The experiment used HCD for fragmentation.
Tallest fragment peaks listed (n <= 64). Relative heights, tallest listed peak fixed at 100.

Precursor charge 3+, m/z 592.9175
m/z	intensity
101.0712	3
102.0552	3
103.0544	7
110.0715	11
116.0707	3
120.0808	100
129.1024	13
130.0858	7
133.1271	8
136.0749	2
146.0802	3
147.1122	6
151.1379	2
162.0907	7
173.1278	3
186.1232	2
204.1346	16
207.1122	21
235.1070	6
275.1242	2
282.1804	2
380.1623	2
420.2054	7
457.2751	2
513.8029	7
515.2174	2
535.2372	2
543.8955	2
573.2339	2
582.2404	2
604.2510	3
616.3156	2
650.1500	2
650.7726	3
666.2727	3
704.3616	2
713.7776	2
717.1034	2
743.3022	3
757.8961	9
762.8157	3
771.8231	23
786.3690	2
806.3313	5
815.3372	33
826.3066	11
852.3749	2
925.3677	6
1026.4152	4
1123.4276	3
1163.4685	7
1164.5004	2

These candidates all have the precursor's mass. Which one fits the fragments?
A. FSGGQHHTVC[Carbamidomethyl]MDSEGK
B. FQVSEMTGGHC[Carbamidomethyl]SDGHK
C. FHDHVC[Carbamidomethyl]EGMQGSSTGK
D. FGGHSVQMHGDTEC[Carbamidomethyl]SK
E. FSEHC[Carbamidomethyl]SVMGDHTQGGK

It's A: FSGGQHHTVC[Carbamidomethyl]MDSEGK.

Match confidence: near certain, 99%
Labelled peaks: 101.0712: imm(Q), 102.0552: imm(E), 110.0715: imm(H), 120.0808: imm(F), 129.1024: y1-H2O, 130.0858: y1-NH3, 147.1122: y1, 186.1232: y2-H2O, 204.1346: y2, 207.1122: a2, 235.1070: b2, 275.1242: internal HH, 420.2054: y4, 535.2372: y5, 543.8955: y15³⁺, 573.2339: y10-H2O²⁺, 582.2404: y10²⁺, 650.7726: y11²⁺, 666.2727: y6, 713.7776: b13-H2O²⁺, 743.3022: y13²⁺, 762.8157: y14-H2O²⁺, 771.8231: y14²⁺, 806.3313: y15-H2O²⁺, 815.3372: y15²⁺, 826.3066: y7, 852.3749: b8, 925.3677: y8, 1026.4152: y9, 1163.4685: y10